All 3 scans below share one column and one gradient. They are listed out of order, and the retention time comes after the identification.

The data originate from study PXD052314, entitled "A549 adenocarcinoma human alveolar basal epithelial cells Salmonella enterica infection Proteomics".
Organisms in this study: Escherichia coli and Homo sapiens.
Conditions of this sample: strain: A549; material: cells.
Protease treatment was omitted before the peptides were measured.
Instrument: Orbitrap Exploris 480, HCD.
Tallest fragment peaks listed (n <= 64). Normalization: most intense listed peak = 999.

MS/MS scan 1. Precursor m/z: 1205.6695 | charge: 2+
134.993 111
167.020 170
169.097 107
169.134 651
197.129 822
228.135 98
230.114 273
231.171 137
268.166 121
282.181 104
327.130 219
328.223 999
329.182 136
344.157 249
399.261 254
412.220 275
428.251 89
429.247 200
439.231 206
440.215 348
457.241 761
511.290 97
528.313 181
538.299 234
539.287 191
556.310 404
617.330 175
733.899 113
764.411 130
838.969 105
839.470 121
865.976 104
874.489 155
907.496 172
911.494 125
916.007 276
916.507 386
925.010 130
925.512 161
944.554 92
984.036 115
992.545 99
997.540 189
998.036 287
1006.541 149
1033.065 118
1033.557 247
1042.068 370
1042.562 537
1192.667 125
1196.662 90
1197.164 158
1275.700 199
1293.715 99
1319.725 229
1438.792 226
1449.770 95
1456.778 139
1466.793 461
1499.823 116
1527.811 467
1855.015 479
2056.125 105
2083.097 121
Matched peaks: 231.171 y(2) +VI, 328.223 y(3) +P, 399.261 y(4) +A, 944.554 y(9), 1855.015 y(16), 230.114 b(2) +QT, 344.157 b(3) +N, 457.241 b(4) +L, 556.310 b(5) +V, 1319.725 b(11), 1466.793 b(12) +F, 733.899 b(12)++, 838.969 b(14)++ +PL, 874.489 b(15)++ +A, 925.010 b(16)++ +T, 1006.541 b(17)++ +Y, 2083.097 b(18) +A, 1042.068 b(18)++, 327.130 b(3)-NH3, 439.231 b(4)-H2O, 440.215 b(4)-NH3, 538.299 b(5)-H2O, 539.287 b(5)-NH3, 1449.770 b(12)-NH3, 865.976 b(15)-NH3++, 916.007 b(16)-H2O++, 997.540 b(17)-H2O++, 998.036 b(17)-NH3++, 1033.065 b(18)-H2O++, 1033.557 b(18)-NH3++, 429.247 a(4), 528.313 a(5), 1438.792 a(12), 1196.662 parent-H2O++, 1197.164 parent-NH3++, 169.097 internal AP, 169.134 internal VP-CO, 197.129 internal VP, 228.135 internal NL, 268.166 internal APV, 282.181 internal PLA, 329.182 internal TNL, 428.251 internal TNLV, 617.330 internal PLATYA, 839.470 b(14)++ M+1, 916.507 b(16)-H2O++ M+1, 925.512 b(16)++ M+1, 1042.562 b(18)++ M+1
Sequences that fit:
#1 QTNLVPYPRIHFPLATYAPVI [high]
RT (min): 90.0

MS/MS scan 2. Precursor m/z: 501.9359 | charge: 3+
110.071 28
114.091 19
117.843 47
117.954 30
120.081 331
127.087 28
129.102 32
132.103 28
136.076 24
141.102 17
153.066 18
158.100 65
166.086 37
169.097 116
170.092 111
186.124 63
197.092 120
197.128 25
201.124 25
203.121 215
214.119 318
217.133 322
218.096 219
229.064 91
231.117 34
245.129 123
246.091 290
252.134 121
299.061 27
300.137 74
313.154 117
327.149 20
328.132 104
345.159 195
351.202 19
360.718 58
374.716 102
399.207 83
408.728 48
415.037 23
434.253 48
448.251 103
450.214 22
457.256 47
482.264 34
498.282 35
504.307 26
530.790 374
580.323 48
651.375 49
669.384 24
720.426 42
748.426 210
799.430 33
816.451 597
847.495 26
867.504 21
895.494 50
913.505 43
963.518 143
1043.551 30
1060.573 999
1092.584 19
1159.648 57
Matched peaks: 166.086 y(1) +F, 313.154 y(2) +F, 450.214 y(3) +H, 816.451 y(6) +PRL, 408.728 y(6)++, 963.518 y(7) +F, 482.264 y(7)++, 1060.573 y(8) +P, 530.790 y(8)++, 1159.648 y(9) +V, 580.323 y(9)++, 214.119 b(2) +VN, 345.159 b(3) +M, 799.430 y(6)-NH3, 1043.551 y(8)-NH3, 197.092 b(2)-NH3, 327.149 b(3)-H2O, 328.132 b(3)-NH3, 186.124 a(2), 197.128 internal VP, 203.121 internal MV-CO, 217.133 internal PF-CO, 218.096 internal NM-CO, 231.117 internal MV, 245.129 internal PF, 246.091 internal NM, 498.282 internal PFPR, 504.307 internal PRLH, 651.375 internal PRLHF, 748.426 internal PFPRLH, 110.071 imm H, 120.081 imm F
Sequences that fit:
#1 VNMVPFPRLHFF [high]
RT (min): 84.5

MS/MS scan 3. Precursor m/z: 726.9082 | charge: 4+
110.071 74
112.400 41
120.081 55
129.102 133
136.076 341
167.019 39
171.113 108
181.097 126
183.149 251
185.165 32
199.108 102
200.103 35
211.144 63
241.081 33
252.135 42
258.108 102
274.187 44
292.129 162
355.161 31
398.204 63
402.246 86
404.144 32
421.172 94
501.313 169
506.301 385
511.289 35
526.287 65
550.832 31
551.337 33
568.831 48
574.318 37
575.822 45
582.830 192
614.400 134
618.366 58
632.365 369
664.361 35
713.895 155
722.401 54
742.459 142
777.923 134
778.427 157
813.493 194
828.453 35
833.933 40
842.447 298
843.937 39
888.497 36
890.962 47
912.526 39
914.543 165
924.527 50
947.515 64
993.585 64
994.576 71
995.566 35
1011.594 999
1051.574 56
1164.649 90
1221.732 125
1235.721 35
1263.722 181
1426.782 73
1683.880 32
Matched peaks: 274.187 y(2) +RV, 402.246 y(3) +Q, 501.313 y(4) +V, 614.400 y(5) +L, 742.459 y(6) +Q, 813.493 y(7) +A, 914.543 y(8) +T, 1011.594 y(9) +P, 506.301 y(9)++, 1221.732 y(11) +PI, 888.497 b(7), 1051.574 b(8) +Y, 526.287 b(8)++, 1164.649 b(9) +L, 582.830 b(9)++, 1263.722 b(10) +V, 632.365 b(10)++, 1426.782 b(11) +Y, 713.895 b(11)++, 777.923 b(12)++ +Q, 1683.880 b(13) +E, 842.447 b(13)++, 947.515 b(15)++ +PI, 664.361 b(16)+++ +P, 993.585 y(9)-H2O, 994.576 y(9)-NH3, 574.318 b(9)-NH3++, 833.933 b(13)-NH3++, 1235.721 a(10), 722.401 parent-H2O++++, 171.113 internal PT-CO, 181.097 internal PT-H2O, 183.149 internal PI-CO, 199.108 internal PT, 200.103 internal AQ, 211.144 internal PI, 258.108 internal QE, 292.129 internal QY, 355.161 internal QEP, 398.204 internal PTAQ, 421.172 internal YQE, 511.289 internal PTAQL, 136.076 imm Y, 778.427 b(12)++ M+1
Sequences that fit:
#1 RKLAQQYYLVYQEPIPTAQLVQRV [high]
RT (min): 68.2